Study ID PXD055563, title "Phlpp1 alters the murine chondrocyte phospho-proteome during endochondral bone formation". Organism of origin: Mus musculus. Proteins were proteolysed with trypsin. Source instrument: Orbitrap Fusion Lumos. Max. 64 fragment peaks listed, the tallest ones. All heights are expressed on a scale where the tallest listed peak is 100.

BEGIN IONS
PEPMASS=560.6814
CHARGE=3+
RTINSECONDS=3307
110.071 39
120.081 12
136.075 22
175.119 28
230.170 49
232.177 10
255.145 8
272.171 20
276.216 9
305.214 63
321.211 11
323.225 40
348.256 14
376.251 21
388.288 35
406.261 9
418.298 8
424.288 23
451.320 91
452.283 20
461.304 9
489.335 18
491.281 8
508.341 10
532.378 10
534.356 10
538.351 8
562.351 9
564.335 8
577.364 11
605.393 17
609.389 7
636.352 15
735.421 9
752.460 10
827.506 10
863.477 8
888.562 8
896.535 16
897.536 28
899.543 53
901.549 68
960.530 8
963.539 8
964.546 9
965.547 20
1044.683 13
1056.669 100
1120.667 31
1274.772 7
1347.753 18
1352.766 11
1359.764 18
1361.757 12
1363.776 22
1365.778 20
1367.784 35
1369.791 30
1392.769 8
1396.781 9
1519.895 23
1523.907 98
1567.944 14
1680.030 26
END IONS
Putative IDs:
1. [TMTpro]-TTEVQLK[TMTpro]PR (0.90)
Mods: a TMTpro tag on the N-terminus and a TMTpro tag on K7
Theoretical neutral mass: 1679.0227 Da
Error: -0.2 ppm
Cleavages seen: 6 of 8
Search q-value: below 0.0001
Organism: Mus musculus
Neutral mass: 1679.022 Da
Interpreted peaks: y1 (175.119) | y2 (272.171) | y6 (1044.683) | y8 (1274.772) | b1 (406.261) | b3 (636.352) | b4 (735.421) | b5 (863.477) | y2-17 (255.145) | precursor (1680.030) | tag ion (305.214)